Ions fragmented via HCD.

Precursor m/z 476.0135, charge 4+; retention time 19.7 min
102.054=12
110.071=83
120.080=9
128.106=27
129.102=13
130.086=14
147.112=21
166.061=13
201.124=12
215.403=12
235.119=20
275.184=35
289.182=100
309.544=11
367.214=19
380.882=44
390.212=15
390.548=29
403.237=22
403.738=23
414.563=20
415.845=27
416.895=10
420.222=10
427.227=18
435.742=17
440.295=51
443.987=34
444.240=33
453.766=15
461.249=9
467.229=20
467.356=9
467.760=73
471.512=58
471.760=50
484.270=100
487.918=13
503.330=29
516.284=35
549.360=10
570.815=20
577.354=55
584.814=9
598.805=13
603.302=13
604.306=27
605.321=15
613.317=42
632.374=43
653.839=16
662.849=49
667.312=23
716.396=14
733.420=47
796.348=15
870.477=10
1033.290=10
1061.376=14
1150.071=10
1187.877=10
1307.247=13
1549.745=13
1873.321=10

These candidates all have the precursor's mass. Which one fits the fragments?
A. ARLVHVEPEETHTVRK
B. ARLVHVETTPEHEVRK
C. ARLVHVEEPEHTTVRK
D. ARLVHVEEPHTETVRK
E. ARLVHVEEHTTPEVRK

Chosen: D (ARLVHVEEPHTETVRK). Number of matched b and y ions: 12 for A, 9 for B, 14 for C, 19 for D and 10 for E.

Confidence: 0.99
Identified fragments: immonium E 102.054, immonium H 110.071, y1-H2O 129.102, y1-NH3 130.086, y1 147.112, int. TV 201.124, int. PH 235.119, b5(2+) 289.182, y6(2+) 367.214, b10(3+) 390.212, b7(2+) 403.237, y7-NH3(2+) 427.227, y7(2+) 435.742, b4 440.295, b8(2+) 467.760, precursor-H2O(4+) 471.512, precursor-NH3(4+) 471.760, y8(2+) 484.270, y12(3+) 487.918, y4 503.330, b9(2+) 516.284, a5 549.360, b5 577.354, b10(2+) 584.814, y10-H2O(2+) 604.306, y10(2+) 613.317, y5 632.374, y11-H2O(2+) 653.839, y11(2+) 662.849, y6-NH3 716.396, y6 733.420, y7 870.477